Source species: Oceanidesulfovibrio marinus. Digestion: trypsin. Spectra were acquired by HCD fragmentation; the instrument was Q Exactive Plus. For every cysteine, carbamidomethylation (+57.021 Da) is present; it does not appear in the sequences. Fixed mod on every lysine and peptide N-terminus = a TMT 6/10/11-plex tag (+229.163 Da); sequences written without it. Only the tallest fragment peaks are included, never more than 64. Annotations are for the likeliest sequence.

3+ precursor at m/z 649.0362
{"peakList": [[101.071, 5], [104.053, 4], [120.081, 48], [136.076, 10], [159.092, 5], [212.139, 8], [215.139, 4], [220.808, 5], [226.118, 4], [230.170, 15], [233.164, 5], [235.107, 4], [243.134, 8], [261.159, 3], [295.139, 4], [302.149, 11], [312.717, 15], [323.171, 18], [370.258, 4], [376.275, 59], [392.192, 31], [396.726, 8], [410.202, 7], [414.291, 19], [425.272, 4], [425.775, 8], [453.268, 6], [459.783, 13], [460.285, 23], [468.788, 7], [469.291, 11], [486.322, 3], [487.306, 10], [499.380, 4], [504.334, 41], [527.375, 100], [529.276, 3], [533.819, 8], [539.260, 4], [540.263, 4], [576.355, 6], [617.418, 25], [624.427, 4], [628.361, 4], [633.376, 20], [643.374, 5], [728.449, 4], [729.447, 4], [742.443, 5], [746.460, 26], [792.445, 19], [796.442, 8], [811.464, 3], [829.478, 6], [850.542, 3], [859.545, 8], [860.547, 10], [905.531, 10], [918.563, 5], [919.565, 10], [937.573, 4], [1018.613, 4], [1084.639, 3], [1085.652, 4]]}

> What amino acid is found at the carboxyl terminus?
K, that is, lysine.

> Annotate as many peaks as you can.
376.275 (y1), 576.355 (y3), 633.376 (y4), 796.442 (y5), 792.445 (b6), 905.531 (b7), 1018.613 (b8), 487.306 (y2-H2O), 104.053 (imm. M), 136.076 (imm. Y), 230.170 (intact tag)

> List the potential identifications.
{"YATAVGLLMYGAEK": "almost certain"}

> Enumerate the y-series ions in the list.
y1, y3, y4 and y5.

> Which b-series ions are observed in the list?
b6, b7 and b8.

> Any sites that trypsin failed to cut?
Missed sites: 0.

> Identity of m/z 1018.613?
That peak, m/z 1018.613, is b8: the first 8 residues (YATAVGLL), charge 1+.